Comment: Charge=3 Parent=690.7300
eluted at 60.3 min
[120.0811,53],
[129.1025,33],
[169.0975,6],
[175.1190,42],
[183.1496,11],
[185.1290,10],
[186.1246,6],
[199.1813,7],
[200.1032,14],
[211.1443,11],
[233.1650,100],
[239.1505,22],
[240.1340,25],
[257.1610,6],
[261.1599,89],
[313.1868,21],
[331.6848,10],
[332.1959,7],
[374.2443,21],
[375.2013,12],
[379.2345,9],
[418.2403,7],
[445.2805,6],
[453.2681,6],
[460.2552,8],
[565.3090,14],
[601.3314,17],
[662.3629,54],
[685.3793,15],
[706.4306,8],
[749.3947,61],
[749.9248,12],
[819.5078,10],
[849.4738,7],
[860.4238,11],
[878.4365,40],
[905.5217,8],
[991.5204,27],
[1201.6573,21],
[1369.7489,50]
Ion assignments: 175.12 (y1), 418.24 (y3), 565.31 (y4), 662.36 (y5), 331.68 (y5++), 749.39 (y6), 375.20 (y6++), 878.44 (y7), 991.52 (y8), 1201.66 (y10), 601.33 (y10++), 1369.75 (y12), 685.38 (y12++), 905.52 (y16++), 261.16 (b2), 374.24 (b3), 445.28 (b4), 860.42 (y7-H2O), 233.17 (a2), 169.10 (int(PA)), 183.15 (int(PL-CO)), 185.13 (int(LA)), 200.10 (int(AQ)), 211.14 (int(PL)), 257.16 (int(QK)), 313.19 (int(LAQ)), 332.20 (int(FLA)), 379.23 (int(PAPL)), 453.27 (int(PLLE)), 460.26 (int(FLAQ)), 120.08 (immonium F)
Possible peptides:
* IFLAQKPAPLLESPFKDR [0.99]
Chemical formula: C98H156N24O25
Monoisotopic mass: 2069.1673 Da
Matched intensity: 86%
Species: Homo sapiens
Residues whose order the peaks leave open: I1-F2, Q5-K6, P7-A8, P9-L10, K16-D17

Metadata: The material is from Homo sapiens. Proteins were cut into peptides with trypsin. Fragmentation technique: HCD.